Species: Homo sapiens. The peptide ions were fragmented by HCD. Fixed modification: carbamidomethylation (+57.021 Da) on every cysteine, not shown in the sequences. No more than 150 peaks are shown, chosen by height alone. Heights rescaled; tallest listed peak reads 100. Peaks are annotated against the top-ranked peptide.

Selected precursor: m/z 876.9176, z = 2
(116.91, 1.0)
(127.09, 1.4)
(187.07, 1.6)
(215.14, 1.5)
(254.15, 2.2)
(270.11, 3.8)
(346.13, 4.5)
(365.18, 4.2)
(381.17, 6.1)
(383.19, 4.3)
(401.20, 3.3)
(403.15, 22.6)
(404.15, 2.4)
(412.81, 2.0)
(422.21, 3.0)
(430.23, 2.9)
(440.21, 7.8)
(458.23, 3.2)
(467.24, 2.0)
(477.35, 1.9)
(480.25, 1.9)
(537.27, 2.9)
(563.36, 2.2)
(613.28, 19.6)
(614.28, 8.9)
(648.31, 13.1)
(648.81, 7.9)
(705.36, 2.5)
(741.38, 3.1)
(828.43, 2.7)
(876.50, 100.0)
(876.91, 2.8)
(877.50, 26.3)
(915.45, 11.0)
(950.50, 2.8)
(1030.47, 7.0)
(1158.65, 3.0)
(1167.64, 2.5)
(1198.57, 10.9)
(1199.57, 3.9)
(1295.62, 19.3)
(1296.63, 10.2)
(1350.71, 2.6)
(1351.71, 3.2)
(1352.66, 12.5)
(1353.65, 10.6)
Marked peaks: 346.13 -> y3 | 403.15 -> y4 | 613.28 -> y6 | 741.38 -> y7 | 828.43 -> y8 | 915.45 -> y9 | 1030.47 -> y10 | 1198.57 -> y12 | 1295.62 -> y13 | 648.31 -> y13^2 | 1352.66 -> y14 | 187.07 -> b2 | 401.20 -> b4 | 458.23 -> b5 | 1350.71 -> b14 | 383.19 -> b4-H2O | 440.21 -> b5-H2O | 537.27 -> b6-H2O | 705.36 -> b8-H2O | 430.23 -> a5 | 215.14 -> internal IT | 270.11 -> internal GPD | 480.25 -> internal PIGPD | 404.15 -> y4 iso1 | 614.28 -> y6 iso1 | 648.81 -> y13^2 iso1 | 1199.57 -> y12 iso1 | 1351.71 -> b14 iso1 | 1353.65 -> y14 iso1
Candidate peptides:
- EGITGPPADSSKPIGPDD [98%]
Formula: C74H117N19O30
Calculated mass: 1751.8214 Da
Error: -0.4 ppm
Matched intensity: 54%
Cleavages seen: 11 of 17
Species: Homo sapiens
Observed mass: 1751.821 Da